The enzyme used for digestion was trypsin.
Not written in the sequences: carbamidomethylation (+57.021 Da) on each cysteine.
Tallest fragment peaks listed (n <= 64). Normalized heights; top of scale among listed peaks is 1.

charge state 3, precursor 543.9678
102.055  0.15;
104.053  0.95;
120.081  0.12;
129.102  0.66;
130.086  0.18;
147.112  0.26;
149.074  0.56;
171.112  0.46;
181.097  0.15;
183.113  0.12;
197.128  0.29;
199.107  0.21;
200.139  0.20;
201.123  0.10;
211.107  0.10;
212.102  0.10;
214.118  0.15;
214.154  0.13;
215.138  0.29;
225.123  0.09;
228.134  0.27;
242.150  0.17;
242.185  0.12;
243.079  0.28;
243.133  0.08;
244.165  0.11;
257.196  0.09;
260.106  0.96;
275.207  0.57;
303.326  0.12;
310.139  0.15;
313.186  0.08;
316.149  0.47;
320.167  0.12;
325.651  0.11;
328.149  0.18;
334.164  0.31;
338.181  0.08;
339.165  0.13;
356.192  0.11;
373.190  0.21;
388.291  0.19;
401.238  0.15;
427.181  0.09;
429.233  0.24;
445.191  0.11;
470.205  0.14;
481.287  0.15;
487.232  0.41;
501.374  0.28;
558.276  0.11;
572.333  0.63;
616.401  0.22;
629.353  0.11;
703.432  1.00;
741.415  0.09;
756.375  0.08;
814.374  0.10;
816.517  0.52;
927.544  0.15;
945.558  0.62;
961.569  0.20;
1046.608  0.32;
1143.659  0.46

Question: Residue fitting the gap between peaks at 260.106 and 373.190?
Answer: Here the gap is 113.084, a match for leucine or isoleucine (L/I) with its residue mass of 113.084.

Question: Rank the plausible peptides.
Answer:
* MQLNPTEISDLIKK [0.99]

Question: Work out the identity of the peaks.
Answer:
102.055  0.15 [imm E];
104.053  0.95 [imm M];
120.081  0.12 [?];
129.102  0.66 [y1-H2O];
130.086  0.18 [y1-NH3];
147.112  0.26 [y1];
149.074  0.56 [?];
171.112  0.46 [internal-PT-CO];
181.097  0.15 [internal-PT-H2O];
183.113  0.12 [internal-IS-H2O];
197.128  0.29 [?];
199.107  0.21 [internal-PT];
200.139  0.20 [internal-LN-CO];
201.123  0.10 [internal-IS];
211.107  0.10 [?];
212.102  0.10 [internal-NP];
214.118  0.15 [?];
214.154  0.13 [internal-QL-CO];
215.138  0.29 [internal-EI-CO];
225.123  0.09 [internal-EI-H2O];
228.134  0.27 [internal-LN];
242.150  0.17 [internal-QL];
242.185  0.12 [internal-IK];
243.079  0.28 [b2-NH3];
243.133  0.08 [internal-EI];
244.165  0.11 [?];
257.196  0.09 [y2-H2O];
260.106  0.96 [b2];
275.207  0.57 [y2];
303.326  0.12 [?];
310.139  0.15 [internal-PTE-H2O];
313.186  0.08 [?];
316.149  0.47 [internal-ISD];
320.167  0.12 [?];
325.651  0.11 [?];
328.149  0.18 [internal-PTE];
334.164  0.31 [?];
338.181  0.08 [?];
339.165  0.13 [?];
356.192  0.11 [internal-QLN];
373.190  0.21 [b3];
388.291  0.19 [y3];
401.238  0.15 [?];
427.181  0.09 [?];
429.233  0.24 [internal-ISDL];
445.191  0.11 [internal-EISD];
470.205  0.14 [b4-NH3];
481.287  0.15 [?];
487.232  0.41 [b4];
501.374  0.28 [y4];
558.276  0.11 [?];
572.333  0.63 [y10²⁺];
616.401  0.22 [y5];
629.353  0.11 [y11²⁺];
703.432  1.00 [y6];
741.415  0.09 [y13-NH3²⁺];
756.375  0.08 [?];
814.374  0.10 [b7];
816.517  0.52 [y7];
927.544  0.15 [y8-H2O];
945.558  0.62 [y8];
961.569  0.20 [?];
1046.608  0.32 [y9];
1143.659  0.46 [y10]